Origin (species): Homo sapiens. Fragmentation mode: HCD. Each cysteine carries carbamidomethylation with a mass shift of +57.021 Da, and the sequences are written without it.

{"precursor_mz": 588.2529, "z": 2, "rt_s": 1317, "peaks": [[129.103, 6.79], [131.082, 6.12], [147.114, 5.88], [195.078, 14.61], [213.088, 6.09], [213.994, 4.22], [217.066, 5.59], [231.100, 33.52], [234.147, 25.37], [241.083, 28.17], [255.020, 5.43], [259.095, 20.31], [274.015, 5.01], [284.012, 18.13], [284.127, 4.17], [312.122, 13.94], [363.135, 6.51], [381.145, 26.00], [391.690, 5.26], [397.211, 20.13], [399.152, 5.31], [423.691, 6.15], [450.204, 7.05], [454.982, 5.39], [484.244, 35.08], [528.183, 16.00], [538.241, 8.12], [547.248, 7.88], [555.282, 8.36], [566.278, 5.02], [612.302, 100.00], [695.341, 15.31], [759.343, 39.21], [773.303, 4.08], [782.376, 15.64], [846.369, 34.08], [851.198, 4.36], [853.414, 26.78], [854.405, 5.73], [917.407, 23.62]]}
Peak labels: 147.114 is y1 +K | 234.147 is y2 +S | 397.211 is y3 +Y | 484.244 is y4 +S | 555.282 is y5 +A | 612.302 is y6 +G | 759.343 is y7 +M(+15.99) | 846.369 is y8 +S | 423.691 is y8++ | 917.407 is y9 +A | 259.095 is b2 +EE | 129.103 is y1-H2O | 695.341 is y7-CH4SO | 782.376 is y8-CH4SO | 391.690 is y8-CH4SO++ | 853.414 is y9-CH4SO | 450.204 is y9-H2O++ | 241.083 is b2-H2O | 312.122 is b3-H2O | 399.152 is b4-H2O | 231.100 is a2 | 363.135 is internal-ASM(+15.99)G
Proposed sequence: EEASM(+15.99)GASYSK, confident
Theoretical neutral mass: 1174.4812 Da
Mass error: +8.5 ppm
Matched intensity: 76%
Order taken from the database: none